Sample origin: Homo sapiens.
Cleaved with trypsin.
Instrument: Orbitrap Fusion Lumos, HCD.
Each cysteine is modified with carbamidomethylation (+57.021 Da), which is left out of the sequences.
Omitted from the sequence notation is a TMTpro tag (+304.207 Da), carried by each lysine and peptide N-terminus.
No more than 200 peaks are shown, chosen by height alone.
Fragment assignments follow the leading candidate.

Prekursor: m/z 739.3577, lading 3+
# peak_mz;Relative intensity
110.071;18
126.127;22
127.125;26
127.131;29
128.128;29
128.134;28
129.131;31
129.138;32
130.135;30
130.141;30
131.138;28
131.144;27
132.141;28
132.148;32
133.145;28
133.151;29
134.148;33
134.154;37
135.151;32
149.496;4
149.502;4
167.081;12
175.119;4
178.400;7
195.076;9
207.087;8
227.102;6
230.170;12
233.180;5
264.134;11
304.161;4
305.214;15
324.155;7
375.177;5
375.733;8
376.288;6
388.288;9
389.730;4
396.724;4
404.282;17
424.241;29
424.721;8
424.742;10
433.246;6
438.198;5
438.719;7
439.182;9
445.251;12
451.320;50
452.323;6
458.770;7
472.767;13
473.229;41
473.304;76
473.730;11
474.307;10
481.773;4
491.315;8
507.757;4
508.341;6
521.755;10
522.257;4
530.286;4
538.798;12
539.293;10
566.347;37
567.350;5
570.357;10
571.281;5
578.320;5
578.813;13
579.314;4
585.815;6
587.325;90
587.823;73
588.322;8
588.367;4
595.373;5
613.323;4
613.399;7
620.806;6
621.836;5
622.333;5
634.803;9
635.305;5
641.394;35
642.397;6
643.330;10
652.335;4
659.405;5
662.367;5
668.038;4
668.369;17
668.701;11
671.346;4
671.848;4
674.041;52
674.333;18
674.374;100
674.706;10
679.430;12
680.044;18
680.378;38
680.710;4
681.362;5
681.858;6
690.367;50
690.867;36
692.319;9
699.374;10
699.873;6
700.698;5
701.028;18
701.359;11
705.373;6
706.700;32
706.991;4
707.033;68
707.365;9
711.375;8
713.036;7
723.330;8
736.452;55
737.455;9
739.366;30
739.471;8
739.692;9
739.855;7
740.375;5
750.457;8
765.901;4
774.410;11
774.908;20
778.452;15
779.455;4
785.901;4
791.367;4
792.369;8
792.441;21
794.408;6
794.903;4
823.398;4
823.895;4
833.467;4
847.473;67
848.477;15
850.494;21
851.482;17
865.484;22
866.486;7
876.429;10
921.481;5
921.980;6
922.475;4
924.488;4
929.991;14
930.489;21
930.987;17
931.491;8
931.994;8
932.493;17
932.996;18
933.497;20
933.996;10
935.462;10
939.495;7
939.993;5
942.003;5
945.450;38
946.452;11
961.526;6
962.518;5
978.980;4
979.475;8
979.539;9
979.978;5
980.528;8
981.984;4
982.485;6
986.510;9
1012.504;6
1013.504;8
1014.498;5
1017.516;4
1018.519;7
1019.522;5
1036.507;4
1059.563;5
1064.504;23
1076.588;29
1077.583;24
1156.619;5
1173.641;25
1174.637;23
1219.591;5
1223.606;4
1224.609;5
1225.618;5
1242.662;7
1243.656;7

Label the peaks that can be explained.
ion	m/z
y(1)	451.320
y(2)	566.347
y(3)	679.430
y(4)	736.452
y(5)	850.494
y(6)	979.539
y(7)	1076.588
y(7)^2	538.798
y(8)	1173.641
y(8)^2	587.325
y(12)^2	823.398
b(1)	404.282
b(2)	571.281
b(5)	876.429
b(5)^2	438.719
y(5)-NH3	833.467
y(6)-H2O	961.526
y(7)-NH3	1059.563
y(7)-NH3^2	530.286
y(8)-NH3	1156.619
y(8)-H2O^2	578.320
y(8)-NH3^2	578.813
y(9)-H3PO4	1242.662
y(9)-H3PO4^2	621.836
y(10)-H3PO4^2	690.367
y(12)-H3PO4^2	774.410
b(2)-H3PO4	473.304
b(3)-H3PO4	570.357
b(4)-H3PO4	641.394
b(5)-H3PO4	778.452
b(5)-H3PO4^2	389.730
b(6)-H3PO4	945.450
b(6)-H3PO4^2	473.229
b(7)-H3PO4^2	521.755
b(9)-H3PO4^2	634.803
a(1)	376.288
p-H3PO4^3	706.700
int(PE)	227.102
int(PPE)	324.155
int(PPEN)	438.198
Imm-H	110.071
cleaved tag	305.214
reporter ion	126.127
reporter ion	127.125
reporter ion	127.131
reporter ion	128.128
reporter ion	128.134
reporter ion	129.131
reporter ion	129.138
reporter ion	130.135
reporter ion	130.141
reporter ion	131.138
reporter ion	131.144
reporter ion	132.141
reporter ion	132.148
reporter ion	133.145
reporter ion	133.151
reporter ion	134.148
reporter ion	134.154
reporter ion	135.151
y(1) 13C	452.323
b(6)-H3PO4^2 13C	473.730
b(2)-H3PO4 13C	474.307
b(7)-H3PO4^2 13C	522.257
y(2) 13C	567.350
y(8)-NH3^2 13C	579.314
y(8)^2 13C	587.823
y(8)^2 13C2	588.322
y(9)-H3PO4^2 13C	622.333
b(9)-H3PO4^2 13C	635.305
b(4)-H3PO4 13C	642.397
y(10)-H3PO4^2 13C	690.867
p-H3PO4^3 13C	707.033
p-H3PO4^3 13C2	707.365
y(4) 13C	737.455
b(5)-H3PO4 13C	779.455
y(12)^2 13C	823.895
b(6)-H3PO4 13C	946.452
y(7) 13C	1077.583
y(8) 13C	1174.637
y(9)-H3PO4 13C	1243.656

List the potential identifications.
VS(+79.97)PAHS(+79.97)PPENGLDK, probability 99%

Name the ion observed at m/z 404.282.
The ion at m/z 404.282 is b(1), corresponding to the first residue (V), charge 1+.

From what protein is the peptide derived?
Transducin-like enhancer protein 3 (TLE3, Q04726), residues 262 to 275.

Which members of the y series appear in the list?
y1, y2, y3, y4, y5, y6, y7, y8 and y12.